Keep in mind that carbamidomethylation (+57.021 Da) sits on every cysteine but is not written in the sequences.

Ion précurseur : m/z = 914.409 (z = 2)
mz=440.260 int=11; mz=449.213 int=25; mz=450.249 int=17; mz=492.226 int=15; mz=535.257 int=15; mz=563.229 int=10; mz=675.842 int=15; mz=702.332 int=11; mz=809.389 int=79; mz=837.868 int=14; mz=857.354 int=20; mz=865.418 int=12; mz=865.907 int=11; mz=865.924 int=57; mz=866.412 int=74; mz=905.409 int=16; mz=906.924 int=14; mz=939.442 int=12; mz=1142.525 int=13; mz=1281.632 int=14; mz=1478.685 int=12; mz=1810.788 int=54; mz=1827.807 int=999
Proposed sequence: GPPQS(ph)PVFEGVYNNSR
Est. probability: 0.60
Not ruled out: -
Observed mass: 1826.803 Da
Ion assignments: y7 (809.389); y11 (1281.632); y13-H3PO4 (1478.685); b5-H3PO4 (449.213); prec-H3PO4(2+) (865.418); prec-H2O(2+) (905.409); prec (1827.807)

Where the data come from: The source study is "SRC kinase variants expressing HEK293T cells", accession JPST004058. The sample under study is from Homo sapiens. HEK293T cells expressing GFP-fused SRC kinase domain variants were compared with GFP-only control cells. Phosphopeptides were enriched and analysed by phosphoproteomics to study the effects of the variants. Sample details: strain: HEK293T; material: cell lysate; extract: TiO2 phosphopeptide enrichment. Digest: trypsin.